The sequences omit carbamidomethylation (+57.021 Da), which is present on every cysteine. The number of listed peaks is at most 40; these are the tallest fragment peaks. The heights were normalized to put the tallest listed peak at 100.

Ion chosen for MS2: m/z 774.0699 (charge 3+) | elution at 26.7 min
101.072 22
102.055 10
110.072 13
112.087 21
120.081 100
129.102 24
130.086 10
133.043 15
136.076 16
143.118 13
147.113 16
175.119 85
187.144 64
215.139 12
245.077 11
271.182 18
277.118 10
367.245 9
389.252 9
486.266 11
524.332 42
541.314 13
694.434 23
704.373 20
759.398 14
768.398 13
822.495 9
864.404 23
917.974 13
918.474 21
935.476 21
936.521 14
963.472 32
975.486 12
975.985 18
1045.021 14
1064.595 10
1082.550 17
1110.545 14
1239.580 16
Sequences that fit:
- TIRDAFCVFEQNQGLPLRR | high
Precursor mass error: -1.2 ppm
Matched intensity: 83%
Cleavages seen: 10 of 18
Protein match: Amine oxidase [copper-containing] 3 (AOC3, Q16853)
Location: 424-442
Observed mass: 2319.188 Da
Peak annotations: 120.081: F immonium; 175.119: y(1); 187.144: a(2); 524.332: y(4)-NH3; 963.472: b(8); 864.404: b(7); 694.434: y(6)-NH3; 101.072: Q immonium; 918.474: y(15)²⁺ isotope; 112.087: R-NH3 immonium; 935.476: a(8); 704.373: b(6); 271.182: y(4)²⁺; 975.985: y(16)²⁺ isotope; 1082.550: a(9); 1239.580: b(10); 133.043: C(cam) immonium; 1110.545: b(9); 1045.021: y(17)-NH3²⁺; 541.314: y(9)²⁺; 768.398: p-NH3³⁺; 917.974: y(15)²⁺; 975.486: y(16)²⁺; 215.139: b(2); 486.266: b(4); 102.055: E immonium; 277.118: FE internal; 1064.595: y(9)-NH3; 367.245: PLR internal; 822.495: y(7)-NH3

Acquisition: Sample from Homo sapiens. Recorded for this sample: material: breast tissue section, tumor-distant; clinical group: breast adenocarcinoma; method: label-free LC-MS/MS, Q Exactive. The protease used was trypsin. These are HCD spectra.